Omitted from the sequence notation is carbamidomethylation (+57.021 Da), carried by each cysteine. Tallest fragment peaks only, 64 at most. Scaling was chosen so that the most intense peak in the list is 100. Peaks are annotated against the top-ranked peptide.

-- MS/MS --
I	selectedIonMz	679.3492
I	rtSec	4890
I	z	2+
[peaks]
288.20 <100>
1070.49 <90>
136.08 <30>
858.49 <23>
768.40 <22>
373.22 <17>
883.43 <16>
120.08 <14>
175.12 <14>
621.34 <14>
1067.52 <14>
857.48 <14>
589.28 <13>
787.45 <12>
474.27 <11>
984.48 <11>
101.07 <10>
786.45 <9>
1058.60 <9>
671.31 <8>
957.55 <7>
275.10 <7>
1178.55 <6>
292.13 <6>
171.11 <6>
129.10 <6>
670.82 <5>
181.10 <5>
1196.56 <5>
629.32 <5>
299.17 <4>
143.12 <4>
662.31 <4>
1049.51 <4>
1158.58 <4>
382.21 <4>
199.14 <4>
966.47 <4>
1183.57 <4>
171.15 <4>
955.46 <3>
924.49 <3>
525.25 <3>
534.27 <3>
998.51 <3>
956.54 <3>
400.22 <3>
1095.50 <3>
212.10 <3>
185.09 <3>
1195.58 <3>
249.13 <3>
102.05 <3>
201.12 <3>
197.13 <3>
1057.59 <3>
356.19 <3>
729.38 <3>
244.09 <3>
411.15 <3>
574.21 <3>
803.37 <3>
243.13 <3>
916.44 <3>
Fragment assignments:
y1	175.12
y2	288.20
y5	629.32
b9	955.46
b10	1070.49
b11	1183.57
y6-NH3	768.40
y8-NH3	924.49
int. SFG	292.13
Q immonium	101.07
E immonium	102.05
F immonium	120.08
First choice: [-17.0265]-QASFGVRPEDLR
Certainty: 0.90
PTMs: cyclisation to pyroglutamate on the N-terminus; Formula: C59H92N18O19; Theoretical neutral mass: 1356.6786 Da; Precursor error: +3.9 ppm; Explained intensity: 45%; Backbone bonds with an ion: 4 of 11; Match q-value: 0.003
Likely also present: VAQTVAGLDVNIR (2+, m/z 678.39): b2 171.11, b3 299.17, b4 400.22, y7 786.45, y8 857.48, y10 1057.59

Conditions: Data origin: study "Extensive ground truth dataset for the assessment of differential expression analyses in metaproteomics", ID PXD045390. The proteins underwent trypsin digestion. Measured on Orbitrap Exploris 480 (HCD).